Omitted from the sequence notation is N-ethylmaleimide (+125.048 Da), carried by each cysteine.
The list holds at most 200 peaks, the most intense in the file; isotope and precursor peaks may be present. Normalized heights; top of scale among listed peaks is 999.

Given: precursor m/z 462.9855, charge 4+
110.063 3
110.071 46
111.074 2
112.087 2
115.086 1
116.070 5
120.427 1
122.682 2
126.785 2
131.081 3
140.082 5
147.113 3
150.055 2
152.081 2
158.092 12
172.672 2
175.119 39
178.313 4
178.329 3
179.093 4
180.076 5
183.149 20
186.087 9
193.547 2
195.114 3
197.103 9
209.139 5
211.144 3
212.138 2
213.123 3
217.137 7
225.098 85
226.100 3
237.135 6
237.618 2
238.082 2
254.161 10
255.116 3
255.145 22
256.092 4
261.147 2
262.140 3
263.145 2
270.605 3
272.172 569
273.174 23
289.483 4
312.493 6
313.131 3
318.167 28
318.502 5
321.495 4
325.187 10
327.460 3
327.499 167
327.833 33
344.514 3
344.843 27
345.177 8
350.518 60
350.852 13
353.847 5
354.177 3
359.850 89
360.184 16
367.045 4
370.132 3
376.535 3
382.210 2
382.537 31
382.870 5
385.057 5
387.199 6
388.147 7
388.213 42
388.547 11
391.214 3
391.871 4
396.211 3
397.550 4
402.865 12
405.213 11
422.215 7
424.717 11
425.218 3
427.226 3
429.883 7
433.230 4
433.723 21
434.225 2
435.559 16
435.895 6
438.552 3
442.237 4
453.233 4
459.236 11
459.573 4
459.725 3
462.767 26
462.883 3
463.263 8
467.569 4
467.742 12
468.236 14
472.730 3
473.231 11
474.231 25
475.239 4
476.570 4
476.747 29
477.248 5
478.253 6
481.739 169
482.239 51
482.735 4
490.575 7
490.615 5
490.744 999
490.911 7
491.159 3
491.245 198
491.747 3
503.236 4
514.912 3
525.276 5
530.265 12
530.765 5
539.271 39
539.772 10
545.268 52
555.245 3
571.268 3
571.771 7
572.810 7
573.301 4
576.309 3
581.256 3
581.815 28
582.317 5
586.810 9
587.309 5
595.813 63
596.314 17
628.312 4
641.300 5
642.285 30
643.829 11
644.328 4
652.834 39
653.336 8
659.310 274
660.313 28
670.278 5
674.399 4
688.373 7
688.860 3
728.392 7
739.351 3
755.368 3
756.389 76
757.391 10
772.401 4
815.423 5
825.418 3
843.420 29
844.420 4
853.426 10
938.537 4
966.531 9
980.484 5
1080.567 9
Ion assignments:
- 110.071: imm(H)
- 111.074: imm(H) isotope
- 112.087: imm(R-NH3)
- 158.092: y1-NH3+
- 175.119: y1+
- 183.149: int(PL-CO)
- 186.087: int(NA)
- 195.114: int(PP)
- 197.103: a2+
- 211.144: int(PL)
- 225.098: b2+
- 226.100: b2+ isotope
- 237.618: y4++
- 254.161: y2-H2O+
- 255.145: y2-NH3+
- 272.172: y2+
- 273.174: y2+ isotope
- 289.483: b8+++
- 325.187: int(NPL)
- 327.499: b9+++
- 327.833: b9+++ isotope
- 359.850: b10+++
- 360.184: b10+++ isotope
- 382.210: int(GNPL)
- 387.199: y3+
- 388.147: int(NASD)
- 396.211: b7-H2O++
- 405.213: b7++
- 424.717: b8-H2O++
- 425.218: b8-H2O++ isotope
- 433.723: b8++
- 434.225: b8++ isotope
- 435.559: b12+++
- 435.895: b12+++ isotope
- 459.236: b13+++
- 459.573: b13+++ isotope
- 474.231: y4+
- 478.253: b4+
- 481.739: b9-H2O++
- 482.239: b9-H2O++ isotope
- 490.744: b9++
- 491.245: b9++ isotope
- 491.747: b9++ 2nd isotope
- 503.236: int(PPHGN)
- 530.265: b10-H2O++
- 530.765: b10-H2O++ isotope
- 539.271: b10++
- 539.772: b10++ isotope
- 545.268: y5+
- 586.810: b11-H2O++
- 587.309: b11-H2O++ isotope
- 595.813: b11++
- 596.314: b11++ isotope
- 641.300: y6-H2O+
- 642.285: y6-NH3+
- 643.829: b12-H2O++
- 644.328: b12-H2O++ isotope
- 652.834: b12++
- 653.336: b12++ isotope
- 659.310: y6+
- 660.313: y6+ isotope
- 755.368: y7-NH3+
- 772.401: y7+
- 980.484: b9+
Best candidate: HSPRPPHGNPLNASDPR
Est. probability: 0.99
Modifications: none; Matched intensity: 80%; Cleavages seen: 12 of 16; Observed mass: 1847.913 Da

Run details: Organisms in this study: Yarrowia lipolytica and Rhodotorula toruloides. The sample: strain: IFO0880; material: cells; method: label-free data-dependent acquisition, Orbitrap Fusion Lumos. Enzyme: trypsin. Peptide fragmentation: HCD.